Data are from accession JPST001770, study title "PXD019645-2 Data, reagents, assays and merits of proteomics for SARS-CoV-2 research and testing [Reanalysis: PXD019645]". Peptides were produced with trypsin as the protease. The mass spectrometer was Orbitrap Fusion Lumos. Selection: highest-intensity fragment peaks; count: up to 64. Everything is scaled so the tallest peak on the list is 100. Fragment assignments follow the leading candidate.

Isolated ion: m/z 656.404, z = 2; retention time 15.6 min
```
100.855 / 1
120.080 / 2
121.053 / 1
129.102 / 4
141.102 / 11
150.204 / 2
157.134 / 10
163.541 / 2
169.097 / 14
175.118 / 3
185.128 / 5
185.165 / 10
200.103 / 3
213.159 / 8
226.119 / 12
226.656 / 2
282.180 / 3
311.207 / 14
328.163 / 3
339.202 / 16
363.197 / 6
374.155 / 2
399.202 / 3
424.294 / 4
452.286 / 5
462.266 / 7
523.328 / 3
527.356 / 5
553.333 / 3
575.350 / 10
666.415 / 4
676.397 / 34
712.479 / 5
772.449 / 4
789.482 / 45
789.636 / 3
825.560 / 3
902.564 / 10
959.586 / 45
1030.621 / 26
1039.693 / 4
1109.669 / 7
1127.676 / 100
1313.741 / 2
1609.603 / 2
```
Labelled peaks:
ion	m/z
y1	175.118
y3	363.197
y4	462.266
y5	575.350
y6	676.397
y7	789.482
y8	902.564
y9	959.586
y10	1030.621
y11	1127.676
b2	185.128
b3	282.180
b6	523.328
y7-17	772.449
y11-18	1109.669
a2	157.134
internal PA-28	141.102
internal PA	169.097
internal LV-28	185.165
internal LV	213.159
internal PAG	226.119
internal LPAG	339.202
internal PAGLL	452.286
internal PAGLLT	553.333
Assignment: ALPAGLLTLVTSR (0.99)
Mods: none
Molecular formula: C59H106N16O17
Calculated monoisotopic mass: 1310.7922 Da
Explained intensity: 85%
Order not fixed by the main ion series: A1-L2, T11-S12